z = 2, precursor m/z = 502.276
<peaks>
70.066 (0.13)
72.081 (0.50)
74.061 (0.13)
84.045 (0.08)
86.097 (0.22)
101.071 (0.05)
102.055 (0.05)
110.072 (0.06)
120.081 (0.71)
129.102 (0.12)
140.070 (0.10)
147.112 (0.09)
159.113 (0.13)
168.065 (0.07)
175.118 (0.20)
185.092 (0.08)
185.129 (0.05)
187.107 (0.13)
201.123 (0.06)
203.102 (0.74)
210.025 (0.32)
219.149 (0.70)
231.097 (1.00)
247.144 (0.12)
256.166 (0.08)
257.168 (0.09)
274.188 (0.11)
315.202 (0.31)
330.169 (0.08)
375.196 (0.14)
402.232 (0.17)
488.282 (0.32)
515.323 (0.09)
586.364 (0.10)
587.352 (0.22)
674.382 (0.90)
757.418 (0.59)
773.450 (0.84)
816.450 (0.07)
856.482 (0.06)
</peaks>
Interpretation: TEVSVLAER
Probability: 99%
PTMs: none | Formula: C42H74N12O16 | Calculated monoisotopic mass: 1002.5346 Da | Cleavages seen: 6 of 8 | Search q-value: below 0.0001 | Protein's organism: Amycolatopsis mediterranei | Measured neutral mass: 1002.537 Da | Order not shown by the fragments: T1-E2, A7-E8
Peak labels:
<peaks>
70.066 (0.13) (unknown)
72.081 (0.50) (Imm-V)
74.061 (0.13) (a1)
84.045 (0.08) (Imm-E-H2O)
86.097 (0.22) (Imm-L/I)
101.071 (0.05) (unknown)
102.055 (0.05) (Imm-E)
110.072 (0.06) (unknown)
120.081 (0.71) (unknown)
129.102 (0.12) (unknown)
140.070 (0.10) (unknown)
147.112 (0.09) (unknown)
159.113 (0.13) (internal VS-CO)
168.065 (0.07) (unknown)
175.118 (0.20) (y1)
185.092 (0.08) (unknown)
185.129 (0.05) (internal LA)
187.107 (0.13) (internal VS)
201.123 (0.06) (unknown)
203.102 (0.74) (a2)
210.025 (0.32) (unknown)
219.149 (0.70) (unknown)
231.097 (1.00) (b2)
247.144 (0.12) (unknown)
256.166 (0.08) (unknown)
257.168 (0.09) (unknown)
274.188 (0.11) (unknown)
315.202 (0.31) (unknown)
330.169 (0.08) (b3)
375.196 (0.14) (y3)
402.232 (0.17) (unknown)
488.282 (0.32) (y4)
515.323 (0.09) (unknown)
586.364 (0.10) (unknown)
587.352 (0.22) (y5)
674.382 (0.90) (y6)
757.418 (0.59) (unknown)
773.450 (0.84) (y7)
816.450 (0.07) (unknown)
856.482 (0.06) (unknown)
</peaks>
Apparently also in the isolation window: FVGNALSPAK [z=2] - y1 147.112, b2 247.144, y3 315.202, y4 402.232, y8 757.418, y9 856.482

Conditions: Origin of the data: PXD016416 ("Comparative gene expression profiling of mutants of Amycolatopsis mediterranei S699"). The specimen is from Amycolatopsis mediterranei S699. Digestion of the proteins employed trypsin. Recorded on Q Exactive.